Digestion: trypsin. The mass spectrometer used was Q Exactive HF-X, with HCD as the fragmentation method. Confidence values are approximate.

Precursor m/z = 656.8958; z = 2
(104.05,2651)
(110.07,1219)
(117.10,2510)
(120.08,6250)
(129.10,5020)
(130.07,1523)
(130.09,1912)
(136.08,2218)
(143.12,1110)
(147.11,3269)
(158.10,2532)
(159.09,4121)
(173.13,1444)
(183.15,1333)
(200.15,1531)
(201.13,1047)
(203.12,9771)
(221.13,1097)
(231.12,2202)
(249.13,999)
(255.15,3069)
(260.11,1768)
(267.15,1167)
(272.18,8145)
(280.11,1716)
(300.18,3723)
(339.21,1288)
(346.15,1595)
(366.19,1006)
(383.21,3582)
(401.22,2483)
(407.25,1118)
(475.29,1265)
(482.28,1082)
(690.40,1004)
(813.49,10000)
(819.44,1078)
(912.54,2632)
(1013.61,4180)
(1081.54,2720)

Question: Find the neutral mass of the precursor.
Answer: 1311.777 Da, where the mass equals 2 times (m/z − 1.00728).

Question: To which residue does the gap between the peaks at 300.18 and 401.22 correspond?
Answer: Between the peaks lies a gap of 101.04, matching threonine (T), for which the residue mass is 101.05.

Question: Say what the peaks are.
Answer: y1 (147.11); y4 (475.29); y7 (813.49); y7 2+ (407.25); y9 (1013.61); b2 (300.18); b3 (401.22); y1-H2O (129.10); y1-NH3 (130.09); b3-H2O (383.21); b4-H2O (482.28); a2 (272.18); int. TV-CO (173.13); int. TV (201.13); int. PLQ (339.21); immonium W (159.09)

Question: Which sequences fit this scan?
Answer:
1. WLTVPLQTLNK: 0.99
Probable co-eluting peptide: MVDFEMAEIVK (2+), giving b2 (231.12); b3 (346.15); y6 (690.40); y7 (819.44); y9 (1081.54)